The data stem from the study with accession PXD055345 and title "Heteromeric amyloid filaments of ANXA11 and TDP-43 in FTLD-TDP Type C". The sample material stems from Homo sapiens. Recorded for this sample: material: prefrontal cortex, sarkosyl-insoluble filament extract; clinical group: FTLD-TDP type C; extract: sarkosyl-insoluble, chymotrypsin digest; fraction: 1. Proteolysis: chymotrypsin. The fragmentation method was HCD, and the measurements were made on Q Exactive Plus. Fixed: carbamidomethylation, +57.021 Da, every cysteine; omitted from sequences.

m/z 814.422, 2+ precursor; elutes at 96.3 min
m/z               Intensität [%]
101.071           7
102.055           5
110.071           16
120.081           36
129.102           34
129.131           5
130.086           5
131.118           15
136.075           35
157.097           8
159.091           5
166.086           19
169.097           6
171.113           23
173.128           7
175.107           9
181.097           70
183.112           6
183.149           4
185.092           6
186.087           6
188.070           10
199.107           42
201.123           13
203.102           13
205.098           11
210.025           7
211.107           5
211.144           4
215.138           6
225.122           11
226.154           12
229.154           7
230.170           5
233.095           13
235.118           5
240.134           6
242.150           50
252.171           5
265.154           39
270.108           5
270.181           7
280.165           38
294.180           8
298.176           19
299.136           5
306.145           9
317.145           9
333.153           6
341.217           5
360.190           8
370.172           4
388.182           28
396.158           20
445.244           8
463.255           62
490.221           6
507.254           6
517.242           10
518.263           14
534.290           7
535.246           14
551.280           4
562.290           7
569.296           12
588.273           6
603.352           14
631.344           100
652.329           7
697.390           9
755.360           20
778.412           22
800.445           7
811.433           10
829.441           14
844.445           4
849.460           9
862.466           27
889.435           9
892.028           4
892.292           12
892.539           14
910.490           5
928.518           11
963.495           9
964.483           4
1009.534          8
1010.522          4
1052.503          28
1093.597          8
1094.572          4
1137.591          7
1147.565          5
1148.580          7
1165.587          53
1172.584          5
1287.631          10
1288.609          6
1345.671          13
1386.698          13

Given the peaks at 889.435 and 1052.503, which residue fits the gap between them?
Taking the difference yields 163.068, in agreement with tyrosine (Y), residue mass 163.063.

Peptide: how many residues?
Its length is 14 residues.

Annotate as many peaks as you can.
imm E = 102.055; imm F = 120.081; imm Y = 136.075; y1 = 166.086; a2 = 175.107; b2-H2O = 185.092; b2 = 203.102; y2 = 265.154; PTV-H2O internal = 280.165; PTV internal = 298.176; b3-H2O = 299.136; b3 = 317.145; NAF internal = 333.153; a4 = 360.190; b4-H2O = 370.172; b4 = 388.182; y4-H2O = 445.244; y4 = 463.255; a5 = 507.254; b5-H2O = 517.242; PKEY internal = 518.263; KEYI internal = 534.290; b5 = 535.246; PKEYI internal = 631.344; b8 = 889.435; b9 = 1052.503; y9 = 1093.597; a10 = 1137.591; b10 = 1165.587; b12-H2O = 1345.671

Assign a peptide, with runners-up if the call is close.
1) TTNAFPKEYIPTVF (99%)

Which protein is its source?
Rho-related GTP-binding protein RhoG (RHOG, P84095), residues 24 to 37.

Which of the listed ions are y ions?
y1, y2, y4 and y9.